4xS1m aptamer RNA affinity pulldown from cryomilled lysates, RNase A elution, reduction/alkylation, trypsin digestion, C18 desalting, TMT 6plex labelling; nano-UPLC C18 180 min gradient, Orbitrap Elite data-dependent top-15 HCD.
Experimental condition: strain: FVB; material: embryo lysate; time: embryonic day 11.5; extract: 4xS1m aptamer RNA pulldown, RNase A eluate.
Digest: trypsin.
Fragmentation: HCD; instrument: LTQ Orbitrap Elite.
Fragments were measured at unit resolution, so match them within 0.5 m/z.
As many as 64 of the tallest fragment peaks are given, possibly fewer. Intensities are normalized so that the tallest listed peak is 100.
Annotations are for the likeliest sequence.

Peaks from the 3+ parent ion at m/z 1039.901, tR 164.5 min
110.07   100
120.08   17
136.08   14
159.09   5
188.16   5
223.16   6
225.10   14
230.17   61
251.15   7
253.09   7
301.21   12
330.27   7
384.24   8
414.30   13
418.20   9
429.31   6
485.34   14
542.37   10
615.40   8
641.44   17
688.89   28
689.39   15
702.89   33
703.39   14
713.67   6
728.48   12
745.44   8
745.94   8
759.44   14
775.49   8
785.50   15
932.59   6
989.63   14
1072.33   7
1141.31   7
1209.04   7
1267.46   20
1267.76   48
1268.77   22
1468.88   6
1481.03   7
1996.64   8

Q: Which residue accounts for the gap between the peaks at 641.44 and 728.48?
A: The observed gap, 87.04, agrees with the residue mass of serine (S), 87.03.

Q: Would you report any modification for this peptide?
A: Yep: a TMT 6/10/11-plex tag on the N-terminus and a TMT 6/10/11-plex tag on K21.

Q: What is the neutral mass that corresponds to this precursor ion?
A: Neutral mass = 3 × (m/z − 1.00728) = 3116.681 Da.

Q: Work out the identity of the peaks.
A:
immonium H	110.07
immonium F	120.08
immonium Y	136.08
immonium W	159.09
b(1)	301.21
b(2)	414.30
y(4)	418.20
b(3)	485.34
b(4)	542.37
b(5)	641.44
b(12)++	702.89
b(6)	728.48
b(13)++	759.44
y(5)	775.49
b(7)	785.50
b(8)	932.59
b(9)	989.63
b(11)	1267.76
b(11) iso1	1268.77

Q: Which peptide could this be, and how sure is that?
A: (tmt)-AIAGVSGFGYDHLILNVEWAK(tmt)PSTN - 99%

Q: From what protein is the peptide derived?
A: Eukaryotic translation initiation factor 3 subunit G (Eif3g, Q9Z1D1), residues 296 to 320.